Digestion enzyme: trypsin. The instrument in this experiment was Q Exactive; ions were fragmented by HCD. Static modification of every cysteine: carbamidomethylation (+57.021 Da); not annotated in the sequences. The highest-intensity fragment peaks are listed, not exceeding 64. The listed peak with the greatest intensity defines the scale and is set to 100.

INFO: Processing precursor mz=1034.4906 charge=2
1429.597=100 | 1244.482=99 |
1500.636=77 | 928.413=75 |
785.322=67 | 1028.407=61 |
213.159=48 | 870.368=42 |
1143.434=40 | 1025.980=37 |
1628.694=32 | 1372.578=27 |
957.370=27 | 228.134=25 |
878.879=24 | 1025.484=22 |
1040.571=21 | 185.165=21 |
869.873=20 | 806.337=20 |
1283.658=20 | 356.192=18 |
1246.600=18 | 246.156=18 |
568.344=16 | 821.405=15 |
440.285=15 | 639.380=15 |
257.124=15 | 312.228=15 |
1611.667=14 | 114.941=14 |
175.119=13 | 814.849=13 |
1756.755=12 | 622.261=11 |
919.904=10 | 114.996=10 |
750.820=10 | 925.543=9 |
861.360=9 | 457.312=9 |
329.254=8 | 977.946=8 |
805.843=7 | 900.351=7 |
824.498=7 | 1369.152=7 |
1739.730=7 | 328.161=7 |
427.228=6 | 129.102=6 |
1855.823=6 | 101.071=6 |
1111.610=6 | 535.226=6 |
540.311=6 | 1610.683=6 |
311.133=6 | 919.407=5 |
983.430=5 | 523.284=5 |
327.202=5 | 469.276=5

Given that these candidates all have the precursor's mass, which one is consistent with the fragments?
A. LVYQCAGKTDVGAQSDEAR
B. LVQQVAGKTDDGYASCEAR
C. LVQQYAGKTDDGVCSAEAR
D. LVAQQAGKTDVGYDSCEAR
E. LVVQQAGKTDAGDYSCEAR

E, that is, LVVQQAGKTDAGDYSCEAR.

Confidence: 99%
Peaks accounted for:
m/z 101.071: imm Q
m/z 175.119: y1
m/z 185.165: a2
m/z 213.159: b2
m/z 228.134: int(VQ)
m/z 246.156: y2
m/z 257.124: int(QQ)
m/z 312.228: b3
m/z 327.202: int(VVQ)
m/z 328.161: int(QQA)
m/z 356.192: int(VQQ)
m/z 427.228: int(VQQA)
m/z 440.285: b4
m/z 535.226: y4
m/z 568.344: b5
m/z 622.261: y5
m/z 639.380: b6
m/z 750.820: y14++
m/z 785.322: y6
m/z 805.843: y15-H2O++
m/z 806.337: y15-NH3++
m/z 814.849: y15++
m/z 824.498: b8
m/z 869.873: y16-H2O++
m/z 870.368: y16-NH3++
m/z 878.879: y16++
m/z 900.351: y7
m/z 919.407: y17-H2O++
m/z 919.904: y17-NH3++
m/z 925.543: b9
m/z 928.413: y17++
m/z 957.370: y8
m/z 977.946: y18++
m/z 1025.484: prec-H2O++
m/z 1025.980: prec-NH3++
m/z 1028.407: y9
m/z 1040.571: b10
m/z 1111.610: b11
m/z 1143.434: y10
m/z 1244.482: y11
m/z 1283.658: b13
m/z 1372.578: y12
m/z 1429.597: y13
m/z 1500.636: y14
m/z 1610.683: y15-H2O
m/z 1611.667: y15-NH3
m/z 1628.694: y15
m/z 1739.730: y16-NH3
m/z 1756.755: y16
m/z 1855.823: y17